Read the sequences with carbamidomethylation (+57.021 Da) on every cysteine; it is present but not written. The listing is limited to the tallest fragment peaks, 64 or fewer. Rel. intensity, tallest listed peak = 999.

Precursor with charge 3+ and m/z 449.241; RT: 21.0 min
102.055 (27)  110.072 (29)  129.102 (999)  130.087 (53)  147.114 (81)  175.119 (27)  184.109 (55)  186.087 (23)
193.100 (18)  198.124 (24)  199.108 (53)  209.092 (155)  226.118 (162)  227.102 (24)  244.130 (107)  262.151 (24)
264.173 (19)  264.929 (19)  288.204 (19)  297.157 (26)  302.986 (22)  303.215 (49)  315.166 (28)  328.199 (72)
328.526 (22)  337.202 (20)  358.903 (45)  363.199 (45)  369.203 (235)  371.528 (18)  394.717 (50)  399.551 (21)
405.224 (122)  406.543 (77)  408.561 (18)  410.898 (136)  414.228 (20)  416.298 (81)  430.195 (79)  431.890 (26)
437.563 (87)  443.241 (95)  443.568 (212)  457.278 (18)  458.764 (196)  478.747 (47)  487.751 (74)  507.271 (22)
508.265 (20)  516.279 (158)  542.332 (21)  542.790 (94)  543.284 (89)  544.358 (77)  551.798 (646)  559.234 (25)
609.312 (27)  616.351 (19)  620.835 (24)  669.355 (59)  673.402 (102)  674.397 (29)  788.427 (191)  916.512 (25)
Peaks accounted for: 102.06: E immonium | 129.10: y1-H2O | 130.09: y1-NH3 | 147.11: y1 | 226.12: b2-H2O | 227.10: b2-NH3 | 244.13: b2 | 264.17: y4-NH3++ | 297.16: b3-H2O | 303.22: y2 | 315.17: b3 | 328.20: y5-H2O++ | 337.20: y5++ | 394.72: y6++ | 410.90: y10+++ | 416.30: y3 | 430.20: b4 | 443.24: precursor-H2O+++ | 443.57: precursor-NH3+++ | 458.76: y7++ | 507.27: y8-H2O++ | 516.28: y8++ | 542.79: y9-H2O++ | 543.28: y9-NH3++ | 544.36: y4 | 551.80: y9++ | 673.40: y5 | 788.43: y6
Ranking: {"DKADKDEQIRK": "confident, 99%"}
Modified residues: none | Molecular formula: C55H96N18O21 | Calculated monoisotopic mass: 1344.6997 Da | Intensity explained: 71% | Bond coverage: 10 of 10 | From protein: DNA repair protein RAD50 (RAD50, Q92878) | Location: 544-554 | Organism: Homo sapiens | Measured neutral mass: 1344.701 Da

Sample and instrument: Organism(s): Homo sapiens. Sample details: strain: HCC1937; material: cells; extract: HLA class I bound peptides (immunoprecipitation); method: Q Exactive. The technique used to fragment the peptides was HCD.